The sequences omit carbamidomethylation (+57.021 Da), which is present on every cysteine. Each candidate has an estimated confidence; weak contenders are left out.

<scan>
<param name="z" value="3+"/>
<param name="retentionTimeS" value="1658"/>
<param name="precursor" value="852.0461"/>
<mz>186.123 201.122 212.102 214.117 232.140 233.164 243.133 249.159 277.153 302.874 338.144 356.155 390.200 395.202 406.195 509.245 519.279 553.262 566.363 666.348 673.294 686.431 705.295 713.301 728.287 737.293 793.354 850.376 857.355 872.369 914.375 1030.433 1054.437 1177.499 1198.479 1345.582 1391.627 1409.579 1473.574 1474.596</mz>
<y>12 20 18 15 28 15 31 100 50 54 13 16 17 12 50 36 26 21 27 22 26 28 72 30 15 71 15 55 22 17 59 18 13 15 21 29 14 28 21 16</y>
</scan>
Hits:
1. YIELFLNSTPGGGSGM(ox)GGSGM(ox)GGYGR, probability 0.90
Molecular formula: C108H164N30O38S2
Backbone bonds with an ion: 11 of 25
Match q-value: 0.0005
Organism: Mus musculus
Ions assigned: 249.16 -> a2+; 705.30 -> y17-CH4SO++; 737.29 -> y17++; 914.38 -> y10+; 850.38 -> y10-CH4SO+; 277.15 -> b2+; 406.20 -> b3+; 509.25 -> y5+; 243.13 -> internal-IE; 713.30 -> y7+; 232.14 -> y2+; 1409.58 -> y17-CH4SO+; 519.28 -> b4+; 857.36 -> y9+; 666.35 -> b5+; 1198.48 -> y14-CH4SO+; 1473.57 -> y17+; 212.10 -> internal-PGG; 390.20 -> internal-ELF; 356.16 -> internal-PGGGS; 728.29 -> y17-H2O++; 793.35 -> y9-CH4SO+; 1054.44 -> y12-CH4SO+; 395.20 -> y3+

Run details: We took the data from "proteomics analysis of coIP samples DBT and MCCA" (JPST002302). organism=Mus musculus. The sample: treatment: anti-DBT antibody pull-down. Digested with trypsin. The spectra come from Q Exactive, and fragmentation was by HCD.